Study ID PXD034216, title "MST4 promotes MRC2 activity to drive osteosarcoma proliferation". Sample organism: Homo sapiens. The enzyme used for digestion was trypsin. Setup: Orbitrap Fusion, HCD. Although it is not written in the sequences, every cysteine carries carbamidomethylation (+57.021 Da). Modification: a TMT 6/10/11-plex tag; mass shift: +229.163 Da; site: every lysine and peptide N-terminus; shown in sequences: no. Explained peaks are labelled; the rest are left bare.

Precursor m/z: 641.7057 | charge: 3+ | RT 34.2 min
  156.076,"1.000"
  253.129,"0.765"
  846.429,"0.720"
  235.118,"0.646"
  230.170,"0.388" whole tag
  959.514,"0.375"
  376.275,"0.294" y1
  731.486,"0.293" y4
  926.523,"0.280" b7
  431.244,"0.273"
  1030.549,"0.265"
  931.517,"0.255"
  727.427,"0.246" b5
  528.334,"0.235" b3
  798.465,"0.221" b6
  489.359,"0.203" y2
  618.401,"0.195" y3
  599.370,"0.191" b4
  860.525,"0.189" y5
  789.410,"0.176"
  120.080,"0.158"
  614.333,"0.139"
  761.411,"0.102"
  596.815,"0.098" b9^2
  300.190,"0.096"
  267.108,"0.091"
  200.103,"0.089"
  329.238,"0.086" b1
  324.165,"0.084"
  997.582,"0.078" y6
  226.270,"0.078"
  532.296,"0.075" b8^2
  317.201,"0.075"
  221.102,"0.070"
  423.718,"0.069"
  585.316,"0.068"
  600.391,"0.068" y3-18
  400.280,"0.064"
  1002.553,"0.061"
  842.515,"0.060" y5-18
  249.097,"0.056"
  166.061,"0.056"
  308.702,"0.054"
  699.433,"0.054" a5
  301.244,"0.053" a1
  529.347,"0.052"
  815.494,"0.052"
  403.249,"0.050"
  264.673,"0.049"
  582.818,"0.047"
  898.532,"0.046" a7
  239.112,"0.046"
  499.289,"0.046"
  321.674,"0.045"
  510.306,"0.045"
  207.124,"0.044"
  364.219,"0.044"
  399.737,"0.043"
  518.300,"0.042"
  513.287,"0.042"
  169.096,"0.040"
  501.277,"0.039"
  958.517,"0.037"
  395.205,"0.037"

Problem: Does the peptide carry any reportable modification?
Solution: No, nothing to report.

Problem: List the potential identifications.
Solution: VAQAQAQHELEIK
Match confidence: 0.99

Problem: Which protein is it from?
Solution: Centrosomal protein of 131 kDa (CEP131, Q9UPN4), residues 666 to 678.